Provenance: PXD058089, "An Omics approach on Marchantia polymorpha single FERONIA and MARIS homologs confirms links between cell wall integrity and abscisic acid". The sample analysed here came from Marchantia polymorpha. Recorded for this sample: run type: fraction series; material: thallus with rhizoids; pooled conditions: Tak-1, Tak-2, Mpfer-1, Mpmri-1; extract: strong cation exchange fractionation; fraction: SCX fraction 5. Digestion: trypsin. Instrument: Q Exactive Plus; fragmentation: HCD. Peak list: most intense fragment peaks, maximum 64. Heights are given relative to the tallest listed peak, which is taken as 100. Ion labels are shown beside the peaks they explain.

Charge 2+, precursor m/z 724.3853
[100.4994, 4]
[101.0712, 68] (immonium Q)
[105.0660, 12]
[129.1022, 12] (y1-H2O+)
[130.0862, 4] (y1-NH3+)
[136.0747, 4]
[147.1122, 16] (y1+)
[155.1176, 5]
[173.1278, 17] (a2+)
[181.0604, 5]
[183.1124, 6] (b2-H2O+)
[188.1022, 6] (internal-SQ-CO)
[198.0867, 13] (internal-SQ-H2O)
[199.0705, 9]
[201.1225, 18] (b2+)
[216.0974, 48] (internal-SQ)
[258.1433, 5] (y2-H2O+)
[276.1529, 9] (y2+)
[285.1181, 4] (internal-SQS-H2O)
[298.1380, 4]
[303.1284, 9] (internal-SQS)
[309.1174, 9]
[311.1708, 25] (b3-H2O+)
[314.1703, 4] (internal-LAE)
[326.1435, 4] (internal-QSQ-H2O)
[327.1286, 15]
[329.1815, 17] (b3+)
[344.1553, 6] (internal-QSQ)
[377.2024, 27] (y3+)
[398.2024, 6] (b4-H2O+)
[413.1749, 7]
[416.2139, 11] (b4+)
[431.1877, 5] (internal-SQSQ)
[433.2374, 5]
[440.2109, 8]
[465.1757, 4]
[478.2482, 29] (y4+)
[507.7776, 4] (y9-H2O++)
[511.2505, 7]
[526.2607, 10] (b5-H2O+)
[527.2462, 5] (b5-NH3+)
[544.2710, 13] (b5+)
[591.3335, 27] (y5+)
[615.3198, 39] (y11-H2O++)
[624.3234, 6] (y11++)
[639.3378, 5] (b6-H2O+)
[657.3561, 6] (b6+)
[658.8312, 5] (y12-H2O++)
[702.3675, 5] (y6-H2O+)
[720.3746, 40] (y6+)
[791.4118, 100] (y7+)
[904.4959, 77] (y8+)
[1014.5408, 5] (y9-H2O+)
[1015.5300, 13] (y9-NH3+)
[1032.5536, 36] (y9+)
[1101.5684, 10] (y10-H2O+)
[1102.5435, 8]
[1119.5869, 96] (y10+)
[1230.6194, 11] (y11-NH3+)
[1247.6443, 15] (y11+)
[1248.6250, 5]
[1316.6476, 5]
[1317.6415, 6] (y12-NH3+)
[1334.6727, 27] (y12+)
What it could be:
1) ISQSQLAELTTEK - secure, 99%
Molecular formula: C61H106N16O24; Theoretical neutral mass: 1446.7566 Da; Intensity explained: 89%; Bond coverage: 12 of 12; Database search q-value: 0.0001; Protein match: C2 domain-containing protein (AXG93_879s1070, A0A176WS12); Protein positions: 1241-1253; Species: Marchantia polymorpha; Measured neutral mass: 1446.756 Da; Stretches of unproven order: none